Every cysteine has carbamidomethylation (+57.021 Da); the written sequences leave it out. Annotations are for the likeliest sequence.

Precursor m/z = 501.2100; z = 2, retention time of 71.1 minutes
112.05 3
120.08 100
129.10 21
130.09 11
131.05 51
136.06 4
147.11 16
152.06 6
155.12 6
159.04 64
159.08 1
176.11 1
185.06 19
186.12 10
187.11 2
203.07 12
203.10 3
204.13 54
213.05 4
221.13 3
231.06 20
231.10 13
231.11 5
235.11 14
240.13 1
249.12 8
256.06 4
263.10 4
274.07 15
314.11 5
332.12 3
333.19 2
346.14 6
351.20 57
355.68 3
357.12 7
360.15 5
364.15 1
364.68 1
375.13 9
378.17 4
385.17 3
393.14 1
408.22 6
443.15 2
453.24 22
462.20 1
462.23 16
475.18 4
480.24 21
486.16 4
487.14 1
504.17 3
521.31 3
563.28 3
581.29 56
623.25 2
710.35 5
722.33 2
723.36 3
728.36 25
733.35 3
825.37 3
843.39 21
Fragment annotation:
m/z 147.11: y(1) +K
m/z 204.13: y(2) +G
m/z 351.20: y(3) +F
m/z 480.24: y(4) +E
m/z 581.29: y(5) +T
m/z 728.36: y(6) +F
m/z 364.68: y(6)++
m/z 843.39: y(7) +D
m/z 159.04: b(1) +(+43.01)-D
m/z 274.07: b(2) +D
m/z 129.10: y(1)-H2O
m/z 130.09: y(1)-NH3
m/z 186.12: y(2)-H2O
m/z 187.11: y(2)-NH3
m/z 333.19: y(3)-H2O
m/z 462.23: y(4)-H2O
m/z 563.28: y(5)-H2O
m/z 710.35: y(6)-H2O
m/z 355.68: y(6)-H2O++
m/z 825.37: y(7)-H2O
m/z 256.06: b(2)-H2O
m/z 504.17: b(4)-H2O
m/z 131.05: a(1)
m/z 393.14: a(3)
m/z 203.10: internal TE-CO
m/z 221.13: internal FT-CO
m/z 231.10: internal TE
m/z 231.11: internal FT-H2O
m/z 235.11: internal DF-CO
m/z 249.12: internal FT
m/z 263.10: internal DF
m/z 346.14: internal DFT-H2O
m/z 360.15: internal FTE-H2O
m/z 364.15: internal DFT
m/z 378.17: internal FTE
m/z 120.08: imm F
Best candidate: (+43.01)-DDFTEFGK [90%]
Matched intensity: 80%
Bonds covered: 7 of 7
Protein match: Eukaryotic translation initiation factor 3 subunit J (EIF3J, O75822)
Taxon: Homo sapiens

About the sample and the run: Biological source: Homo sapiens. Tissue lysis, tryptic digestion, phosphopeptide enrichment, LC-MS/MS on a Q Exactive. Recorded for this sample: method: Q Exactive. Protein digestion was performed with trypsin. Fragmentation was carried out by HCD.